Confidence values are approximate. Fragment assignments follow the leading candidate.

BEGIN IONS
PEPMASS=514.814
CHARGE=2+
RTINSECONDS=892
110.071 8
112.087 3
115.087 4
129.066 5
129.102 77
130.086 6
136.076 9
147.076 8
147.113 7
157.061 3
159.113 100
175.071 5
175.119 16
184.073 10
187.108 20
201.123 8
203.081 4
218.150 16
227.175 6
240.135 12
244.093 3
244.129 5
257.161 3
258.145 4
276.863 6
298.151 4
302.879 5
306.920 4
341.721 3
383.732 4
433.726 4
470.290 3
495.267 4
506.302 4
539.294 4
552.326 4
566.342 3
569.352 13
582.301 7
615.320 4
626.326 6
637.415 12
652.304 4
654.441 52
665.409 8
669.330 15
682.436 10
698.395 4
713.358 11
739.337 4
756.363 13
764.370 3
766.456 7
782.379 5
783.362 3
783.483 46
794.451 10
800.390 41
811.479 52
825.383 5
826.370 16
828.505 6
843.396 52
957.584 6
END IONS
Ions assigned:
218.150  y2 +KA
569.352  b5
682.436  b6 +L
341.721  b6(2+)
811.479  b7 +E
470.290  b8(2+) +K
201.123  y2-NH3
552.326  b5-NH3
665.409  b6-NH3
794.451  b7-NH3
654.441  a6
783.483  a7
506.302  prec-NH3(2+)
112.087  immonium R-NH3
Putative peptide: RVKANLEKA - near certain
PTMs: none
Elemental formula: C44H81N15O13
Calculated mass: 1027.6138 Da
Intensity explained: 29%
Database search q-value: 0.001
Protein match: Myosin-9 (MYH9, P35579)
Residues: 1210-1218
Measured neutral mass: 1027.613 Da

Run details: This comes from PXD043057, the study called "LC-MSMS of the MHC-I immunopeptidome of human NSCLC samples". The specimen is from Homo sapiens. Sample conditions: material: lung tumor tissue; clinical group: non-small cell lung carcinoma; extract: MHC class I immunoprecipitation (W6/32), eluted peptides. No protease step here; the peptides were measured undigested. Measured on orbitrap.